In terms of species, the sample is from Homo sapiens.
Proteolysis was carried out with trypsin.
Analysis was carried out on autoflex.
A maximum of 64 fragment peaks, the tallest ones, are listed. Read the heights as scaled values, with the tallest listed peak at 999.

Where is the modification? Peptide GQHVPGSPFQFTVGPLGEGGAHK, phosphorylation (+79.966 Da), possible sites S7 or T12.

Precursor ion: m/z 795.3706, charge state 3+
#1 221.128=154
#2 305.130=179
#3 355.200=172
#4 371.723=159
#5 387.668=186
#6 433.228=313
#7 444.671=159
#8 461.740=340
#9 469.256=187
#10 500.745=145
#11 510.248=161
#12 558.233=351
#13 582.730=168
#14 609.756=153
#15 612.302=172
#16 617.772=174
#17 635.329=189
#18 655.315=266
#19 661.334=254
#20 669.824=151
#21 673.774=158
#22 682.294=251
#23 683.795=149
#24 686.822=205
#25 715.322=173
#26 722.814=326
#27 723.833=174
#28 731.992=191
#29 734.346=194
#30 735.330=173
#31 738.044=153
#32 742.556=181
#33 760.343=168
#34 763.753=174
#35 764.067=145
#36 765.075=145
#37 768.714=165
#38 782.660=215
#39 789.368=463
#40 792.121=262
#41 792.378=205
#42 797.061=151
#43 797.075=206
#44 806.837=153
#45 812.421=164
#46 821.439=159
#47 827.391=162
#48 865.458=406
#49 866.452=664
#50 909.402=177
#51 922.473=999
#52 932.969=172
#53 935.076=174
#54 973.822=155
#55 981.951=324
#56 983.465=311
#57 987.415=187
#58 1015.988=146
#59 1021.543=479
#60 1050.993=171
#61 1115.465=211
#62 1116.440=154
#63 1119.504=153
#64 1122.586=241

Localization to S7 is in line with b(10)++ at 558.233, b(10) at 1115.465 and y(12) at 1122.586; localization to T12 is not. Site assignment: S7 (GQHVPGS(ph)PFQFTVGPLGEGGAHK).

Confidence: 99%
Matched peaks:
- b(3)-H2O, 305.13
- int. TVGP, 355.20
- y(9)++, 433.23
- y(10)++, 461.74
- y(5), 469.26
- b(10)++, 558.23
- y(13)++, 635.33
- y(7), 655.32
- b(12)-NH3++, 673.77
- b(12)++, 682.29
- b(13)-H2O++, 722.81
- b(14)++, 760.34
- prec-H2O+++, 789.37
- y(16)-H2O++, 812.42
- y(9), 865.46
- y(10), 922.47
- y(19)-H3PO4++, 932.97
- y(19)++, 981.95
- b(9), 987.42
- y(11), 1021.54
- b(21)++, 1050.99
- b(10), 1115.47
- b(22)++, 1119.50
- y(12), 1122.59